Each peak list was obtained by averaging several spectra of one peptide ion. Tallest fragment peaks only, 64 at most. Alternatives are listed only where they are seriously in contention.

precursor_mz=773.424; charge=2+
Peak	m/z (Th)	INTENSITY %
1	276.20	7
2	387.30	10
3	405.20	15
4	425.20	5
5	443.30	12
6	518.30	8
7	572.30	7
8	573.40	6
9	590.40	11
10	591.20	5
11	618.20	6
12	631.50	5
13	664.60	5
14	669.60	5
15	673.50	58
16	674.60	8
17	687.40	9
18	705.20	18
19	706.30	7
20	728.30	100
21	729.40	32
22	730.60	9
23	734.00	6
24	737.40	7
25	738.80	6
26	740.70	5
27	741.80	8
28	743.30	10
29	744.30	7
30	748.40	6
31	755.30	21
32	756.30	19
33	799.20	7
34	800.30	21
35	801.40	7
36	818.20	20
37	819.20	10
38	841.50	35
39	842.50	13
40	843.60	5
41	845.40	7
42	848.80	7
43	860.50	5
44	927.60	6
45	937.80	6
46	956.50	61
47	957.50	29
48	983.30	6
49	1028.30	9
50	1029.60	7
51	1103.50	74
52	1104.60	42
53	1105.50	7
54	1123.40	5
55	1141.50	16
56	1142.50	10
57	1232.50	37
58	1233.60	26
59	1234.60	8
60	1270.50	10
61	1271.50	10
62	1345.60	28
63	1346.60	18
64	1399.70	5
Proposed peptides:
1. TVIEFDLPLLEEK (0.99)
Modified residues: none
Monoisotopic mass: 1544.8338 Da
Share of listed intensity explained: 77%
Cleavages seen: 11 of 12
Taxon: Escherichia coli
What each peak is: 276.20 (y2+), 405.20 (y3+), 425.20 (b4-H2O+), 443.30 (b4+), 518.30 (y4+), 572.30 (b5-H2O+), 590.40 (b5+), 631.50 (y5+), 673.50 (y11++), 687.40 (b6-H2O+), 705.20 (b6+), 706.30 (b6+ 13C), 728.30 (y6+), 729.40 (y6+ 13C), 800.30 (b7-H2O+), 801.40 (b7-H2O+ 13C), 818.20 (b7+), 819.20 (b7+ 13C), 841.50 (y7+), 842.50 (y7+ 13C), 956.50 (y8+), 957.50 (y8+ 13C), 1028.30 (b9+), 1103.50 (y9+), 1104.60 (y9+ 13C), 1123.40 (b10-H2O+), 1141.50 (b10+), 1142.50 (b10+ 13C), 1232.50 (y10+), 1233.60 (y10+ 13C), 1270.50 (b11+), 1345.60 (y11+), 1346.60 (y11+ 13C), 1399.70 (b12+)

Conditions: The sample material stems from Escherichia coli. Fragmented by CID. Fragment masses are of low resolution, good to about 0.5 m/z.